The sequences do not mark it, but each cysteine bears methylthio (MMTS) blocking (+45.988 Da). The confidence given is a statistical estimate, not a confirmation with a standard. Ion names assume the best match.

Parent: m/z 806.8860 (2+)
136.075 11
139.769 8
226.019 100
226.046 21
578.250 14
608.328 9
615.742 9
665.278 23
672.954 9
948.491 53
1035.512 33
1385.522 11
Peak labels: 948.49 y8, 1035.51 y9, 578.25 b5, 665.28 b6
Proposed sequence: RGSKCSETSELLEK
Chance of being right: 0.60
Other possibilities: n/a
Precursor neutral mass: 1611.757 Da

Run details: The biological source of the sample is Homo sapiens. Sample details: strain: HEK293T; material: whole-cell lysate; extract: none (whole-cell digest); pool: Control-PEROXO and HA-PEROXO cells combined, high pH fractionated. The proteins had been digested by trypsin. Instrument = Q Exactive HF-X.